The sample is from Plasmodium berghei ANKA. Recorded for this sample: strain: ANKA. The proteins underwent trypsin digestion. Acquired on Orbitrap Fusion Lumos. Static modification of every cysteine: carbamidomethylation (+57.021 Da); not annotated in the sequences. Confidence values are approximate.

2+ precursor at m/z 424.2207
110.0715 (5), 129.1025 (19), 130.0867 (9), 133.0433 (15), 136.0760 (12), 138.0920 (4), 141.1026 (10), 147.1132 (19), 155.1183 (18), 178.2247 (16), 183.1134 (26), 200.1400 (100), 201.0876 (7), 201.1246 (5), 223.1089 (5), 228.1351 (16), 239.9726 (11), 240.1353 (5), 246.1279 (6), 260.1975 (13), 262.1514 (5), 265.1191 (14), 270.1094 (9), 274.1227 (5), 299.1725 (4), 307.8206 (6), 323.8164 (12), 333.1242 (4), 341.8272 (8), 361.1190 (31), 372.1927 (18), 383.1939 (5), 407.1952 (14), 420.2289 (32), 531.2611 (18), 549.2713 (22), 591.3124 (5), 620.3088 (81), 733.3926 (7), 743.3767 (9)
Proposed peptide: NLAECLK (0.99)
Modifications: only the fixed ones
Molecular formula: C35H62N10O12S
Monoisotopic mass: 846.4269 Da
Intensity explained: 64%
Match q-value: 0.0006
From protein: Uncharacterized protein (PBANKA_1120100, A0A509AKU7)
Measured neutral mass: 846.427 Da
Residues whose order the peaks leave open: none
Annotation: {"129.1025": "y1-H2O+", "130.0867": "y1-NH3+", "133.0433": "imm C(cam)", "147.1132": "y1+", "200.1400": "a2+", "201.0876": "int AE", "228.1351": "b2+", "246.1279": "int CL-CO", "260.1975": "y2+", "274.1227": "int CL", "299.1725": "b3+", "361.1190": "int AEC", "420.2289": "y3+", "531.2611": "y4-H2O+", "549.2713": "y4+", "620.3088": "y5+", "733.3926": "y6+"}